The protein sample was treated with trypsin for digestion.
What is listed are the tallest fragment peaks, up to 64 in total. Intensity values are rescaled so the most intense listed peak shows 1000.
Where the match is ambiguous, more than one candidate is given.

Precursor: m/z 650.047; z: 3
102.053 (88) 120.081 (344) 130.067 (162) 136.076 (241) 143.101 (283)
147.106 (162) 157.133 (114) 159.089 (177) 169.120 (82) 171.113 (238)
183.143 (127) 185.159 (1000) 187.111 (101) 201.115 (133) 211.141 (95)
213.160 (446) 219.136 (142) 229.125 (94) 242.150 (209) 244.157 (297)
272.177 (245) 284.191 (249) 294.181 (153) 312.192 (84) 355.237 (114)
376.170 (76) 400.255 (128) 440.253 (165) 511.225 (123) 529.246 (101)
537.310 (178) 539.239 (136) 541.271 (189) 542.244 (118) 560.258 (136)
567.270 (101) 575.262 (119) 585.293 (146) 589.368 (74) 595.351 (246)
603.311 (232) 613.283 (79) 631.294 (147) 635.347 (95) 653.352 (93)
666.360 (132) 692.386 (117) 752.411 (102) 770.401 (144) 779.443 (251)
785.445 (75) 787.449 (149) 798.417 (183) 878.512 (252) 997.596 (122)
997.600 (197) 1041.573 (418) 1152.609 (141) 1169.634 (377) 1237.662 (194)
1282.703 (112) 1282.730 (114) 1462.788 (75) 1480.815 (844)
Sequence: IVAALPTIQYVLEHK[+27.9949]PK
Match probability: 0.85
Also possible: none close
Modifications: formylation on K15
Molecular formula: C92H150N22O24
Calculated mass: 1947.1193 Da
Matched intensity: 38%
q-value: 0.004
Precursor neutral mass: 1947.119 Da
Identified fragments:
- y_12+, 1480.815
- b_2+, 213.160
- y_8+, 1041.573
- y_9+, 1169.634
- y_7+, 878.512
- y_6+, 779.443
- immonium Y, 136.076
- internal-PTIQY, 603.311
- internal-VAA, 242.150
- y_4+, 537.310
- internal-PTIQ, 440.253
- internal-LPT-H2O, 294.181
- y_9-NH3+, 1152.609
- y_5+, 666.360
- y_3+, 400.255
- y_11++, 692.386
- b_4+, 355.237
- y_10+, 1282.703
- internal-LPT, 312.192